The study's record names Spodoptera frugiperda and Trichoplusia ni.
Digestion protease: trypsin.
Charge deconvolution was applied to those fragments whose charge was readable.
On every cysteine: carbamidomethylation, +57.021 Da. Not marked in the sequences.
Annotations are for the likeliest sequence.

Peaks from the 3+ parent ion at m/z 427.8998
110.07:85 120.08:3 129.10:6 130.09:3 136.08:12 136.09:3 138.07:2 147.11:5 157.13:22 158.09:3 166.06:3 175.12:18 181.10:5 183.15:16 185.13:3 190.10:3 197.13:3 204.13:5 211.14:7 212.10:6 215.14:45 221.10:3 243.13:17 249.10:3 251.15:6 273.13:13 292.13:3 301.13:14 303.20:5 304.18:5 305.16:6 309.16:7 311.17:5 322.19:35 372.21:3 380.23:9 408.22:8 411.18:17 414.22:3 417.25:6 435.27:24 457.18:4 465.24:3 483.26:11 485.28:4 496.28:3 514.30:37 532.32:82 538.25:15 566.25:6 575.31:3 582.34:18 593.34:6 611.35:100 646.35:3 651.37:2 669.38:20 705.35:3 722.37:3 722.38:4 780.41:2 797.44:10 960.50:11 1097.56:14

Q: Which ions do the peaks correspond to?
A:
- y(1), 175.12
- y(3), 435.27
- y(4), 532.32
- y(5), 669.38
- y(6), 797.44
- y(8), 1097.56
- b(2), 185.13
- b(3), 322.19
- b(8), 960.50
- y(1)-17, 158.09
- y(2)-17, 305.16
- y(6)-17, 780.41
- b(3)-18, 304.18
- a(2), 157.13
- int PI-28, 183.15
- int PI, 211.14
- int LH, 251.15
- int HY-28, 273.13
- int YQ, 292.13
- int HY, 301.13
- int HYQH, 566.25
- immonium H, 110.07
- immonium F, 120.08
- immonium Y, 136.08

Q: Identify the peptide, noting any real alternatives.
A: ALHYQHPIFR
Est. probability: 99%

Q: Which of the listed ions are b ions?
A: b2, b3 and b8.